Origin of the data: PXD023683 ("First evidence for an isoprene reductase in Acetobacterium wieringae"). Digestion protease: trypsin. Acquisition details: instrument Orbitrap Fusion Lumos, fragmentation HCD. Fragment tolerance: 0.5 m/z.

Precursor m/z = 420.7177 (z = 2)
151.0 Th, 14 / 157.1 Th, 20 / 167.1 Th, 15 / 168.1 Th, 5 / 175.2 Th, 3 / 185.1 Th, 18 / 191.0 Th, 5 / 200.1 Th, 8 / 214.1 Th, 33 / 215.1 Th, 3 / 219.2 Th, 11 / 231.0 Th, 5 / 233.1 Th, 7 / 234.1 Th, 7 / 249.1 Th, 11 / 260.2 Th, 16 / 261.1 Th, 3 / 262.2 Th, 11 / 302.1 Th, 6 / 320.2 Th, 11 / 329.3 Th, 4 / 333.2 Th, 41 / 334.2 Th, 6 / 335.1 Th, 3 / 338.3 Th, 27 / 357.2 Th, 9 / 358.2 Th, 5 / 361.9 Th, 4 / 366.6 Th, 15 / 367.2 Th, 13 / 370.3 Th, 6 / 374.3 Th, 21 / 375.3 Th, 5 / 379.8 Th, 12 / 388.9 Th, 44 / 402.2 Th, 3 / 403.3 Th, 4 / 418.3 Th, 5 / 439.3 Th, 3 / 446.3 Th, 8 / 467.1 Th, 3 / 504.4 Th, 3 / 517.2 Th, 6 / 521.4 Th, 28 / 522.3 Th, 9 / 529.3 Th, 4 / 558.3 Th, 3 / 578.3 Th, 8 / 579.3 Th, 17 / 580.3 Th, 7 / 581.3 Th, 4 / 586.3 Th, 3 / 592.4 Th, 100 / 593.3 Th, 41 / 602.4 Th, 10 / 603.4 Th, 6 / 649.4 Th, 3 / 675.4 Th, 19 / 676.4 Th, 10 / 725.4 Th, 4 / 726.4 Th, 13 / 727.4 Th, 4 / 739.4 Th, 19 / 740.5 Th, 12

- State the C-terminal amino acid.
  Lysine (K).

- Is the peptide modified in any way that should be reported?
  Yes. Modification(s): oxidation on M2.

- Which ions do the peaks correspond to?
  231.0  b2-H2O
249.1  b2
260.2  y2
302.1  b3-H2O
320.2  b3
357.2  y3-NH3
374.3  y3
375.3  y3 iso1
504.4  y4-NH3
521.4  y4
522.3  y4 iso1
592.4  y5
593.3  y5 iso1
739.4  y6

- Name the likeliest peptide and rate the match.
  TM(ox)AFNIK
How sure: high
Next best: nothing close

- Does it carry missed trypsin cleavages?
  It has none.

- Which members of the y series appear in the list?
  y2, y3, y4, y5 and y6.

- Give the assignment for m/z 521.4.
  The peak at m/z 521.4 belongs to y4, i.e. the last 4 residues (FNIK), charge 1+.

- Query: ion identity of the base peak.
  m/z 592.4 is labelled y5, which refers to the last 5 residues (AFNIK), charge 1+.